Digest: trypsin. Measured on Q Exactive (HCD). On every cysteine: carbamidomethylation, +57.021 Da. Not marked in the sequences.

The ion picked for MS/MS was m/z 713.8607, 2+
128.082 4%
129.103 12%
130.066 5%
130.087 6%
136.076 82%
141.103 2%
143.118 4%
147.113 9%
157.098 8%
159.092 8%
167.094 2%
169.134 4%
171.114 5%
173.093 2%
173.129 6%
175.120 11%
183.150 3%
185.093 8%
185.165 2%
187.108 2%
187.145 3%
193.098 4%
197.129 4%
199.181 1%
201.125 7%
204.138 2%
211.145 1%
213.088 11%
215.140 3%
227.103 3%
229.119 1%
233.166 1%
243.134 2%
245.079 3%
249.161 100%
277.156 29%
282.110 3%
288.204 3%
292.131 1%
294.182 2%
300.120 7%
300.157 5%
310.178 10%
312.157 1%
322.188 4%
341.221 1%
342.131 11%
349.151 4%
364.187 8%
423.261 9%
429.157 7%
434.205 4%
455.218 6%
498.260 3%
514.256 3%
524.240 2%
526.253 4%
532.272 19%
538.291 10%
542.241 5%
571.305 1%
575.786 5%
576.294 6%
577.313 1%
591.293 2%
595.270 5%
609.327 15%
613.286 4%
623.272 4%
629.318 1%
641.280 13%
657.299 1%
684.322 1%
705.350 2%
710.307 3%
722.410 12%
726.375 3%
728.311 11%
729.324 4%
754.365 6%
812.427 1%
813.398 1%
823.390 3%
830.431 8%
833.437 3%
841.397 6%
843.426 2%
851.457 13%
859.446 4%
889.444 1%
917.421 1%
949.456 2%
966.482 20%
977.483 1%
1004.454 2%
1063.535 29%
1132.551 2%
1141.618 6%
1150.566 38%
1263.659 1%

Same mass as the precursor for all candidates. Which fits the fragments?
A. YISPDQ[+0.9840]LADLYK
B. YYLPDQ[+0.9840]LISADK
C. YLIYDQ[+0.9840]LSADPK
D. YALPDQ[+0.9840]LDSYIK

YISPDQ[+0.9840]LADLYK (A). Matched fragment ions of the b and y series: 16 for A, 2 for B, 5 for C and 5 for D.

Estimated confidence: high, 99%
Fragment assignments: 129.10 (y1-H2O) | 130.09 (y1-NH3) | 136.08 (imm. Y) | 147.11 (y1) | 157.10 (int. SP-CO) | 173.13 (int. IS-CO) | 185.09 (int. SP) | 201.13 (int. IS) | 213.09 (int. PD) | 215.14 (int. Q[+0.9840]L-CO) | 229.12 (int. DL) | 243.13 (int. Q[+0.9840]L) | 245.08 (int. DQ[+0.9840]) | 249.16 (a2) | 277.16 (b2) | 282.11 (int. SPD-H2O) | 300.12 (int. SPD) | 300.16 (int. LAD) | 310.18 (y2) | 342.13 (int. PDQ[+0.9840]) | 364.19 (b3) | 423.26 (y3) | 455.22 (int. PDQ[+0.9840]L) | 526.25 (int. PDQ[+0.9840]LA) | 532.27 (y9^2) | 538.29 (y4) | 575.79 (y10^2) | 609.33 (y5) | 641.28 (int. PDQ[+0.9840]LAD) | 705.35 (prec-NH3^2) | 722.41 (y6) | 833.44 (y7-H2O) | 851.46 (y7) | 949.46 (y8-NH3) | 966.48 (y8) | 1004.45 (b9) | 1063.54 (y9) | 1132.55 (y10-H2O) | 1150.57 (y10) | 1263.66 (y11)